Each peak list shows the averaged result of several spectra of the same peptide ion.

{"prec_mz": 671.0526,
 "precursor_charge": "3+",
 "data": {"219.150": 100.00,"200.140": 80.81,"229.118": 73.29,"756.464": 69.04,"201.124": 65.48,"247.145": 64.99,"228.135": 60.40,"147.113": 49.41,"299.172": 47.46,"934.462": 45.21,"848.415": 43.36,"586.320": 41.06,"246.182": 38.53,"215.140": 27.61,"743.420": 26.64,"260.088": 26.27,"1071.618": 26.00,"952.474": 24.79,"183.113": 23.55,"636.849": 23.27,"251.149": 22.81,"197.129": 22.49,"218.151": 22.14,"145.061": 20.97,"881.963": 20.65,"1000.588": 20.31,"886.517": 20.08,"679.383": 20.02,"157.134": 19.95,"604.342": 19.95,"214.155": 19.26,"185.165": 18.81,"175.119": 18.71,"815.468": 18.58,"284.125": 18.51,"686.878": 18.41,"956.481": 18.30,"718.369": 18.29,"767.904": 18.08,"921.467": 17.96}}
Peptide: NLALLLDSVANDK[Carboxymethyl]AALIAK - probable, 90%
Mods: carboxymethylation on K13
Elemental formula: C89H155N23O29
Theoretical neutral mass: 2010.1361 Da
Cleavages seen: 4 of 18
Source protein: Cytosol non-specific dipeptidase (pepD, P15288)
Protein's organism: Escherichia coli
Order not shown by the fragments: N1-L2, L4-I17
Marked peaks:
200.140	a(2)
201.124	y(2)-17
228.135	b(2)
147.113	y(1)
299.172	b(3)
218.151	y(2)

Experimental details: The biological source of the sample is Escherichia coli. MS2 fragmentation method: HCD.